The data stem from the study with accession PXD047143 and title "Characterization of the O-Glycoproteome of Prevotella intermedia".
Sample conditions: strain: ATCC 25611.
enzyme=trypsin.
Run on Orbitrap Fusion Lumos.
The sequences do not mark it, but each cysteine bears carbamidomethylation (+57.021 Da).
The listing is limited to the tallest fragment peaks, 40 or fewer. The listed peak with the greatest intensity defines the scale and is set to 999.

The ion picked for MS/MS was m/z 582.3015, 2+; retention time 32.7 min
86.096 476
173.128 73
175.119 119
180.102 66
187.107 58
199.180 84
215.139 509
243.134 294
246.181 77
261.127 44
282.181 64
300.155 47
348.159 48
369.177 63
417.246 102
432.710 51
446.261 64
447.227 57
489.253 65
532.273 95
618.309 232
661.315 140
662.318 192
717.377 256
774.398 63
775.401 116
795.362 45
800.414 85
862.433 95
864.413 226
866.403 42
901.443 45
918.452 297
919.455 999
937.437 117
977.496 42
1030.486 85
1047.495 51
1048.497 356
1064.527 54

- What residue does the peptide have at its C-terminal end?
  Lysine (K).

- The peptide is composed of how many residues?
  Peptide length = 11 residues.

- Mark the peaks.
  86.096 (L/I immonium); 187.107 (b2); 246.181 (y2); 282.181 (b3-H2O); 300.155 (internal AEV); 348.159 (internal SIM[Oxidation]); 432.710 (y8^2); 446.261 (y4); 447.227 (b4); 489.253 (y9^2); 618.309 (y6); 717.377 (y7); 800.414 (y8-CH4SO); 864.413 (y8); 977.496 (y9); 1047.495 (y10-NH3); 1064.527 (y10)

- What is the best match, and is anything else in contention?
  VSIM[Oxidation]VGDAEVK
Chance of being right: 99%

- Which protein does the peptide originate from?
  Large-conductance mechanosensitive channel (mscL, A0A2M8TTU9), residues 57 to 67.

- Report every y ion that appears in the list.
  y2, y4, y6, y7, y8, y9 and y10.